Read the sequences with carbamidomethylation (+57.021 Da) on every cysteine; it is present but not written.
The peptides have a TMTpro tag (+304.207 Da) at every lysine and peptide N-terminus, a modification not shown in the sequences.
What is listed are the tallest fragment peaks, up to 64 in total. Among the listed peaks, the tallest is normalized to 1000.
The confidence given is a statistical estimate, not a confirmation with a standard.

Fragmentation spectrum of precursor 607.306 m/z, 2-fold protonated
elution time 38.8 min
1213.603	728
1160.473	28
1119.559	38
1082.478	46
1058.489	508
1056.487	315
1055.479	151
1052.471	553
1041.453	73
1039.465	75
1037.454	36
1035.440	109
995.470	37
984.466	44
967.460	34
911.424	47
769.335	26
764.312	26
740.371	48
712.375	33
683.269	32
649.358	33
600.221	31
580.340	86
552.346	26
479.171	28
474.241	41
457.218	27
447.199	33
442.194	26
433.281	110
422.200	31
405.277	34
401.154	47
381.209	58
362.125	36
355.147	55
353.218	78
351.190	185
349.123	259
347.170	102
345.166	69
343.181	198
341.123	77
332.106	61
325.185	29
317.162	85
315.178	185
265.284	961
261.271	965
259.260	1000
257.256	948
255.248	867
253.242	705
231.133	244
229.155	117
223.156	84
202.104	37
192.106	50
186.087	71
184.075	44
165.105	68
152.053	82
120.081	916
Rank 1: GAFCNGQR
Probability: 0.90
Modified residues: only the fixed ones
Calculated monoisotopic mass: 1212.5994 Da
Explained intensity: 16%
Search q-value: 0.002
Neutral mass: 1212.597 Da
Fragment assignments:
m/z 120.081: F immonium
m/z 405.277: a2
m/z 457.218: y4-NH3
m/z 474.241: y4
m/z 552.346: a3
m/z 580.340: b3
m/z 712.375: a4
m/z 740.371: b4
m/z 764.312: y6-NH3
m/z 1213.603: precursor

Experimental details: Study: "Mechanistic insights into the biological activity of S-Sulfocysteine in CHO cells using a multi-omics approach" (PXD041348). Organism(s): Cricetulus griseus. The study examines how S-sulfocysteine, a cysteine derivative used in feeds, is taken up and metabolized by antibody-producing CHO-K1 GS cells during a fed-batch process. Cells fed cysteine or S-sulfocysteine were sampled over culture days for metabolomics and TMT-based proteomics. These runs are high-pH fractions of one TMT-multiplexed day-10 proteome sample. Experimental condition: run type: fraction series; strain: CHO-K1 GS; material: cells; extract: tryptic peptides, high pH reversed-phase fraction; fraction: fraction 3. Proteins were digested with trypsin. Data acquired on timsTOF Pro.